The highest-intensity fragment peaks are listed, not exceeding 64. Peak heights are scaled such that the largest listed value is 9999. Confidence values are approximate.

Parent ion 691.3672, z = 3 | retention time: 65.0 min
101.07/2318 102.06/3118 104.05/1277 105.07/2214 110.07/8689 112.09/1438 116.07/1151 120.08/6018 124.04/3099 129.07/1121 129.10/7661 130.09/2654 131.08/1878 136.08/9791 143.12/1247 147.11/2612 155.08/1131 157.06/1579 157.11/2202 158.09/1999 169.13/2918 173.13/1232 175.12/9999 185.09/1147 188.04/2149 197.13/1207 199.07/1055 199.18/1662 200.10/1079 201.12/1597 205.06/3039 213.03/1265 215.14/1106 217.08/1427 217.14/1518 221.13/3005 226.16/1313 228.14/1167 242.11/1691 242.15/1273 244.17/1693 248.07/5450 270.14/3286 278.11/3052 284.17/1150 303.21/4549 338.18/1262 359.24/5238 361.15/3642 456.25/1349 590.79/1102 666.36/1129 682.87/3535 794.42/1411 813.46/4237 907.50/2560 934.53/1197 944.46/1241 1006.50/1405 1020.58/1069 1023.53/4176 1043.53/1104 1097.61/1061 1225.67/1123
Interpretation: GM[Oxidation]LEPVQRPDVVLVGAGYR [tentative]
Precursor neutral mass: 2071.080 Da
What each peak is: {"immonium Q": 101.07, "immonium E": 102.06, "immonium M": 104.05, "immonium R-NH3": 112.09, "immonium Y": 136.08, "y1-H2O": 157.11, "y1-NH3": 158.09, "y1": 175.12, "b2": 205.06, "int. VGA": 228.14, "y2": 338.18, "y15²⁺": 813.46, "y17²⁺": 934.53, "b9-H2O": 1006.50}
Another precursor seems to contribute: SC[Carbamidomethyl]LLLQFTDKR, charge 2, m/z 690.86; its peaks: b2 248.07, y2 303.21, b3 361.15, y5 666.36, y6 794.42, y7 907.50, y8 1020.58

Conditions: Sample species: Felis catus. Sample conditions: material: brain tissue; health: healthy. Enzyme: trypsin. Instrument: Q Exactive HF, HCD.